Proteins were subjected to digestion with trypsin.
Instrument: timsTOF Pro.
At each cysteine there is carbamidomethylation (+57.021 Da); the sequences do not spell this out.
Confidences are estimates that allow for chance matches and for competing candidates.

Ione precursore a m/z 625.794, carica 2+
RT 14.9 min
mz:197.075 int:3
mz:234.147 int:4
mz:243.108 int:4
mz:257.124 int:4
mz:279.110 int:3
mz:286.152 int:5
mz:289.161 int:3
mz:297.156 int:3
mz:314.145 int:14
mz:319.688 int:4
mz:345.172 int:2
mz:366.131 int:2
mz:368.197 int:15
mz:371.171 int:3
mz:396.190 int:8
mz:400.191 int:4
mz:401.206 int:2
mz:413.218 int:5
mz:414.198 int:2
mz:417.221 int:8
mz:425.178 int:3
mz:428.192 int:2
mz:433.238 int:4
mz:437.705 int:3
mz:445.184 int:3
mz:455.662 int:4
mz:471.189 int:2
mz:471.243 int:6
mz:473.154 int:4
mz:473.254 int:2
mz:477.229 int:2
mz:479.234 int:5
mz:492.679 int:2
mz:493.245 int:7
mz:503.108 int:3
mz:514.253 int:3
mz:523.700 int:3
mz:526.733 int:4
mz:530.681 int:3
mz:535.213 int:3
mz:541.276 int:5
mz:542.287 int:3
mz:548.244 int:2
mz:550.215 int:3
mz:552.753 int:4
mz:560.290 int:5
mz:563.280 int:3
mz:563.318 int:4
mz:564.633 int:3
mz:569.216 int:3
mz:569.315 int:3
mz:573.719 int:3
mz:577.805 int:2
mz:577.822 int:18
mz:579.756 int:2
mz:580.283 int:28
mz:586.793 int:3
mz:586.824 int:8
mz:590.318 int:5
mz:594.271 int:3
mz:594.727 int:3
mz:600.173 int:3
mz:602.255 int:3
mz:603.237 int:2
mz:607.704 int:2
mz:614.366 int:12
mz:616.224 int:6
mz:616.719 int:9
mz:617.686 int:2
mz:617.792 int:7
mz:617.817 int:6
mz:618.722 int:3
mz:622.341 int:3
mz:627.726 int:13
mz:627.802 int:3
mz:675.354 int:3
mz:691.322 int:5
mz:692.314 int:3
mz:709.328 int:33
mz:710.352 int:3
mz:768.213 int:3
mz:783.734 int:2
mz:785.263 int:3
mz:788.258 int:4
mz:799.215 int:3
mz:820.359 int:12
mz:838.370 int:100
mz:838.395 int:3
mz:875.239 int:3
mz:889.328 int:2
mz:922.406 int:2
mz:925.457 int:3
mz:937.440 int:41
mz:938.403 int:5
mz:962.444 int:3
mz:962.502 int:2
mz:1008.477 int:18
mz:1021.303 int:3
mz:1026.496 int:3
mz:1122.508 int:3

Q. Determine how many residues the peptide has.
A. 11 residues long.

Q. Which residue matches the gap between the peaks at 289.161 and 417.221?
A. The gap is 128.060, which matches glutamine (Q), residue mass 128.059.

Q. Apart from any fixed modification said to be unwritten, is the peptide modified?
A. No, none.

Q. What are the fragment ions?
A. 289.161 y(2) +NR, 417.221 y(3) +Q, 580.283 y(4) +Y, 709.328 y(5) +E, 838.370 y(6) +E, 937.440 y(7) +V, 1008.477 y(8) +A, 1122.508 y(9) +N, 243.108 b(3) +GAN, 314.145 b(4) +A, 413.218 b(5) +V, 400.191 y(3)-NH3, 691.322 y(5)-H2O, 820.359 y(6)-H2O, 552.753 y(9)-H2O^2, 396.190 b(5)-NH3, 286.152 a(4), 257.124 internal-ANA, 414.198 internal-NAVE, 535.213 internal-EYQN, 550.215 internal-EEYQ

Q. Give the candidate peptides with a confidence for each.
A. GANAVEEYQNR 99%

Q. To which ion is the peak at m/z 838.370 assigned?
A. The peak at m/z 838.370 belongs to y(6), i.e. the last 6 residues (EEYQNR), charge 1+.

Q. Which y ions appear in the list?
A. y2, y3, y4, y5, y6, y7, y8 and y9.

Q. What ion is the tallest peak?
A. Identity of m/z 838.370: y(6) - the last 6 residues (EEYQNR), charge 1+.